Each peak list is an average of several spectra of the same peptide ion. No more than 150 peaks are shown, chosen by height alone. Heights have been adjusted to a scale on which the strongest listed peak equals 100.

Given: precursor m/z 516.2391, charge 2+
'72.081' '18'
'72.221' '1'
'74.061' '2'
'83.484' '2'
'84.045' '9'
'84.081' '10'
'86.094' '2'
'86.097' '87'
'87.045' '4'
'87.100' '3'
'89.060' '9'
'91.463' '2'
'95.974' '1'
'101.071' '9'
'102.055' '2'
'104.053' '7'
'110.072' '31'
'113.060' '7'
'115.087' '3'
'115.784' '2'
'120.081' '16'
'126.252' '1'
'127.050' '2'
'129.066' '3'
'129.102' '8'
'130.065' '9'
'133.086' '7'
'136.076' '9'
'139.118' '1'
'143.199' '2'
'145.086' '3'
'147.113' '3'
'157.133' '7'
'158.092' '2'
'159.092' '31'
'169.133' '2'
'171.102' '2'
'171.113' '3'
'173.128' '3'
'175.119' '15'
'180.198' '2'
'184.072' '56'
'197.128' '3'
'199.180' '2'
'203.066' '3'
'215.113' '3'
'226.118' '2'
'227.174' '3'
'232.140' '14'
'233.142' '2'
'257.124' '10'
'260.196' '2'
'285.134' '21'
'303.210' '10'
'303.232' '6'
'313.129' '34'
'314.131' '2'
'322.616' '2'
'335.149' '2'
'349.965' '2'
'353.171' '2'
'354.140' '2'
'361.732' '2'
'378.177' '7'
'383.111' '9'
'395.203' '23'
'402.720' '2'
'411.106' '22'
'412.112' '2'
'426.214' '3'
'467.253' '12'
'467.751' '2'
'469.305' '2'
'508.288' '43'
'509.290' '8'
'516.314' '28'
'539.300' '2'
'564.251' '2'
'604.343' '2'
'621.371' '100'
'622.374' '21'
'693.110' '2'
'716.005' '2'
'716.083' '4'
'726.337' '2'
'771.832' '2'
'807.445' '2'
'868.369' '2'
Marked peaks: 175.12 is y1, 232.14 is y2, 395.20 is y3, 508.29 is y4, 621.37 is y5, 807.45 is y6, 411.11 is b3, 158.09 is y1-NH3, 215.11 is y2-NH3, 378.18 is y3-NH3, 604.34 is y5-NH3, 127.05 is b2-H3PO4, 313.13 is b3-H3PO4, 426.21 is b4-H3PO4, 539.30 is b5-H3PO4, 383.11 is a3, 467.25 is precursor-H3PO4^2+, 199.18 is int(LL-CO), 227.17 is int(LL), 86.10 is immonium L/I, 136.08 is immonium Y, 159.09 is immonium W, 87.10 is immonium L/I iso1, 233.14 is y2 iso1, 314.13 is b3-H3PO4 iso1, 412.11 is b3 iso1, 467.75 is precursor-H3PO4^2+ iso1, 509.29 is y4 iso1, 622.37 is y5 iso1
Match: S[Phospho]GWLLYGR [secure]
Theoretical neutral mass: 1030.4637 Da
From protein: Phosphoserine phosphatase (serB, P0AGB0)
Protein positions: 38-45
Protein's organism: Escherichia coli
Residues whose order the peaks leave open: S1-G2

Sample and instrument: Organism(s): Escherichia coli. For these spectra the fragmentation method was HCD.